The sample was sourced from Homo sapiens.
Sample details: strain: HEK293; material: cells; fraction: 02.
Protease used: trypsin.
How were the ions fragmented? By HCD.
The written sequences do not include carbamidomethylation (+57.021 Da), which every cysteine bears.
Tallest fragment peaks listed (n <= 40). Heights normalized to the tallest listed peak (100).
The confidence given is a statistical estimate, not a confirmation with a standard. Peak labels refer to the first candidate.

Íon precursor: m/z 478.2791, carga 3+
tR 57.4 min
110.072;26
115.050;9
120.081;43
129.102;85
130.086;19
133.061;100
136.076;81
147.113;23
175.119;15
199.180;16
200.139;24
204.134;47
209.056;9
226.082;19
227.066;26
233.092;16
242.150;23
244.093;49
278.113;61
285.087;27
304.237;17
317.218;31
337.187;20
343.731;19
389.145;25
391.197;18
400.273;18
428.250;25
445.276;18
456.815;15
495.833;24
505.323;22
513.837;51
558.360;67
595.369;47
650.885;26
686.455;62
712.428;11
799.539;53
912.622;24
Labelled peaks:
y1 147.113
y2 204.134
y3 317.218
y4 445.276
y5 558.360
y6 686.455
y6++ 343.731
y7 799.539
y7++ 400.273
y8 912.622
y8++ 456.815
y9++ 513.837
y10++ 595.369
b2 244.093
y1-H2O 129.102
y1-NH3 130.086
y4-NH3 428.250
y9-NH3++ 505.323
y11-NH3++ 650.885
b2-H2O 226.082
b2-NH3 227.066
b3-H2O 389.145
int. IQ 242.150
int. YN 278.113
int. YNL 391.197
Y immonium 136.076
Assignment: DQYNLLKIQLGK (confidence 0.99)
Molecular formula: C65H109N17O19
Monoisotopic mass: 1431.8086 Da
Error: +4.8 ppm
Backbone bonds with an ion: 10 of 11
Species: Homo sapiens
Observed mass: 1431.815 Da